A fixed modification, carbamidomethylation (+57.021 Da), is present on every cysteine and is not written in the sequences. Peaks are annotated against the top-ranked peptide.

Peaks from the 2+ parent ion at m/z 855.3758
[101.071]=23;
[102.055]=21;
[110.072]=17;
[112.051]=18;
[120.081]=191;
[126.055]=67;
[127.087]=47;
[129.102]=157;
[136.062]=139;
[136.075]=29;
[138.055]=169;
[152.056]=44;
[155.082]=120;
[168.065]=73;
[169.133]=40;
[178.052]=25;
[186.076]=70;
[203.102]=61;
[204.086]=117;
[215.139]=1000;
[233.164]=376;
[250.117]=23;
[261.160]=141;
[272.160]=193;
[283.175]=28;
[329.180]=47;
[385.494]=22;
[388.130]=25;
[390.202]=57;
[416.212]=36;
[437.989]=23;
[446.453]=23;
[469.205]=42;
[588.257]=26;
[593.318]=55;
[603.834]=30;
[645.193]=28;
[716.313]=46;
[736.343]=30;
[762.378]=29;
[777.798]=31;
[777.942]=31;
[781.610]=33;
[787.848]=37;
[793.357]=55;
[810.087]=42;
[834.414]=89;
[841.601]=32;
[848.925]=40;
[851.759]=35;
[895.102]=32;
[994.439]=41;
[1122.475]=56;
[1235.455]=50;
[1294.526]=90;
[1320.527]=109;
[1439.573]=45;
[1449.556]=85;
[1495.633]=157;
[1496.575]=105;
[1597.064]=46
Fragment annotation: 101.071 Imm-Q; 102.055 Imm-E; 120.081 Imm-F; 127.087 int GP-CO; 155.082 int GP; 215.139 y_2; 233.164 a_2; 261.160 b_2; 272.160 y_3; 329.180 y_4; 390.202 b_3; 416.212 y_5; 588.257 y_7; 716.313 y_8; 834.414 b_8; 994.439 b_9; 1122.475 b_10; 1294.526 b_12; 1320.527 y_14; 1495.633 b_15
Call: FLEGGKDSCQGDSGGPV
Probability: 99%
Modified residues: only the fixed ones
Molecular formula: C70H108N20O28S
Explained intensity: 58%
Bonds covered: 9 of 16
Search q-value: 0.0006

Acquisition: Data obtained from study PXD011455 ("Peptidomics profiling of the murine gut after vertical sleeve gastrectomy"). organism=Mus musculus. Sample details: extract: 80% acetonitrile supernatant, HLB solid phase extraction, reduced and alkylated peptides. Protease digestion: not performed. Analysis was carried out on Q Exactive.